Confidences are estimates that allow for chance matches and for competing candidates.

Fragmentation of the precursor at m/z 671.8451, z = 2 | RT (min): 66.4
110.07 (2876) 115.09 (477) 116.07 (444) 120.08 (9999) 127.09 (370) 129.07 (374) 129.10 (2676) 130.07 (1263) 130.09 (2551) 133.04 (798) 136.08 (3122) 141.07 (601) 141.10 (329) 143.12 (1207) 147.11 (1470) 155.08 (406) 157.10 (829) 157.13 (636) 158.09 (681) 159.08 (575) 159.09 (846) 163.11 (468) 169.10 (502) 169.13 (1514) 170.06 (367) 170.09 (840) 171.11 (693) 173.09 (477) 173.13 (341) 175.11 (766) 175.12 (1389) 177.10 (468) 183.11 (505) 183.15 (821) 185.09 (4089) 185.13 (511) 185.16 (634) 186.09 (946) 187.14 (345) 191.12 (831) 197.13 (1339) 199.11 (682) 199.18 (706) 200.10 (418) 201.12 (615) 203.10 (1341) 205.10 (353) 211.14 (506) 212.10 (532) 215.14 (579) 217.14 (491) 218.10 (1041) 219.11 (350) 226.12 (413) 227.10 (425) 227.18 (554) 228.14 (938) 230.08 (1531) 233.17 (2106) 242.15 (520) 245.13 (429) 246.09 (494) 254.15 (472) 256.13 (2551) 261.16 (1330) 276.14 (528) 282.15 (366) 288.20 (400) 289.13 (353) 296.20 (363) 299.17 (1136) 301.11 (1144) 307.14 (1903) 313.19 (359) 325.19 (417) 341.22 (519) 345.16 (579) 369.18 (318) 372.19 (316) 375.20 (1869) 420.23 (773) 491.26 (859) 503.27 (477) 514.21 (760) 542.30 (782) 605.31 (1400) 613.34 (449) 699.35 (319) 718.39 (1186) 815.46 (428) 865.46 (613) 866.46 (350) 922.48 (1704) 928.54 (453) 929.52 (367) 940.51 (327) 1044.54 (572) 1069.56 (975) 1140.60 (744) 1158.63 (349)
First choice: TTAFGFLNALC[Carbamidomethyl]K (prob. 99%)
Molecular formula: C61H95N15O17S
Theoretical neutral mass: 1341.6751 Da
Precursor mass error: +0.4 ppm
Intensity explained: 42%
Bonds covered: 9 of 11
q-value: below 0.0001
Protein's organism: Oryctolagus cuniculus
Residues whose order the peaks leave open: A3-F4
Matched peaks: 120.08 = immonium F, 129.10 = y1-H2O, 130.09 = y1-NH3, 133.04 = immonium C(cam), 147.11 = y1, 175.11 = a2, 185.09 = b2-H2O, 203.10 = b2, 256.13 = b3-H2O, 276.14 = internal AFG, 289.13 = y2-H2O, 299.17 = internal LNA, 307.14 = y2, 345.16 = internal ALC[Carbamidomethyl], 375.20 = internal FLN, 420.23 = y3, 491.26 = y4, 605.31 = y5, 718.39 = y6, 865.46 = y7, 922.48 = y8, 1140.60 = y10

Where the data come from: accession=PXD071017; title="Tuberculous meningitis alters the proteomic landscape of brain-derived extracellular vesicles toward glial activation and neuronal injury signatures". The material is from Oryctolagus cuniculus. Experimental condition: material: brain-derived extracellular vesicles. The peptides come from proteins digested with trypsin. The peptides were measured on Orbitrap Exploris 240.